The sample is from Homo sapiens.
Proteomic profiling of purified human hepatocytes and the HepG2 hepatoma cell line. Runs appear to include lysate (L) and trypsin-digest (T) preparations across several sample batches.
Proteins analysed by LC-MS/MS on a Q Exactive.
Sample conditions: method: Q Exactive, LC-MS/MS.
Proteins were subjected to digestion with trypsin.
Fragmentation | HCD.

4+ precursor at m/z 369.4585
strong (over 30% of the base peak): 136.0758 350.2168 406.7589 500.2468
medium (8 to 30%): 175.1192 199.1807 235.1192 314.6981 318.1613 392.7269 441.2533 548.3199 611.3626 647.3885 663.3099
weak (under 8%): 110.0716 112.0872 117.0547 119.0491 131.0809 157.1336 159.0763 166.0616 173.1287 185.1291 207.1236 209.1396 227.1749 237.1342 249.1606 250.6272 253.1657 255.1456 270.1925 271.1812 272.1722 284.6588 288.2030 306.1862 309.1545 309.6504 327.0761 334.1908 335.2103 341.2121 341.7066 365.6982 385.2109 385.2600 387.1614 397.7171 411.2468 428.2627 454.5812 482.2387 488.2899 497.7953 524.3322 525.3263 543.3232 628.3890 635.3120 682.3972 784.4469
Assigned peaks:
m/z 175.1192: y1 +R
m/z 272.1722: y2 +P
m/z 271.1812: y4++ +LR
m/z 628.3890: y5 +S
m/z 314.6981: y5++
m/z 350.2168: y6++ +A
m/z 406.7589: y7++ +L
m/z 488.2899: y8++ +Y
m/z 454.5812: y11+++ +RDD
m/z 270.1925: b2 +LR
m/z 500.2468: b4 +DD
m/z 250.6272: b4++
m/z 663.3099: b5 +Y
m/z 255.1456: y2-NH3
m/z 411.2468: y3-NH3
m/z 524.3322: y4-NH3
m/z 611.3626: y5-NH3
m/z 306.1862: y5-NH3++
m/z 682.3972: y6-NH3
m/z 341.2121: y6-H2O++
m/z 341.7066: y6-NH3++
m/z 253.1657: b2-NH3
m/z 482.2387: b4-H2O
m/z 635.3120: a5
m/z 131.0809: int. AS-CO
m/z 157.1336: int. LA-CO
m/z 159.0763: int. AS
m/z 185.1291: int. LA
m/z 387.1614: int. RDD
m/z 428.2627: int. ASLR
m/z 112.0872: immonium R-NH3
m/z 136.0758: immonium Y
Proposed peptide: LRDDYLASLRPR
Confidence: 99%
PTMs: none
Formula: C64H107N21O19
Theoretical neutral mass: 1473.8052 Da
Precursor error: -0.2 ppm
Intensity explained: 65%
From protein: N-acetylglutamate synthase, mitochondrial (NAGS, Q8N159)
Precursor neutral mass: 1473.805 Da
Residues whose order the peaks leave open: L9-R10